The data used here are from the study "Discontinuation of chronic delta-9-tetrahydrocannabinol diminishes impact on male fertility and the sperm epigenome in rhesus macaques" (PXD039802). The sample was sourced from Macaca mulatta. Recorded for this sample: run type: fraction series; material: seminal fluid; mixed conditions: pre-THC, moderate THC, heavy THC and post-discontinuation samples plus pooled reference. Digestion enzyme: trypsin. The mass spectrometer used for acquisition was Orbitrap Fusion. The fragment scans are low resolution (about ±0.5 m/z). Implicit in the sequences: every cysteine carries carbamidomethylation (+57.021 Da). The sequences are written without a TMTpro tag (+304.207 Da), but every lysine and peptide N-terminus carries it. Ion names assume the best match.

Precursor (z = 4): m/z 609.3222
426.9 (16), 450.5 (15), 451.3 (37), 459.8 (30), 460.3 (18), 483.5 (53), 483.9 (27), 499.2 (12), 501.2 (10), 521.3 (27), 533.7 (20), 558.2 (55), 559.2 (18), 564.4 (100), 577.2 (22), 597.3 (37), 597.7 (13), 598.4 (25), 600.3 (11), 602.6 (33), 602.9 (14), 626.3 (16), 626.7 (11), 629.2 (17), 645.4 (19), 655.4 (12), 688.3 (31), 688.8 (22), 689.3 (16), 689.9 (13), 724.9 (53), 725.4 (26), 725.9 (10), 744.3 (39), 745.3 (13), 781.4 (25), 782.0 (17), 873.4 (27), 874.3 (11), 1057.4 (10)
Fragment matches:
501.2,y(3) +YYR
558.2,y(4) +G
629.2,y(5) +A
744.3,y(6) +D
873.4,y(7) +E
1057.4,y(9) +AL
459.8,b(10)+++
724.9,b(11)++ +A
483.5,b(11)+++
781.4,b(12)++ +L
602.6,b(14)+++ +ED
564.4,b(3) or b(13)+++
559.2,y(4) isotope
745.3,y(6) isotope
874.3,y(7) isotope
Sequence: GTTHLLVHDVALEDAGYYR [firm, 99%]
Calculated mass: 2433.2613 Da
Intensity explained: 50%
Backbone bonds with an ion: 7 of 18
Observed mass: 2433.260 Da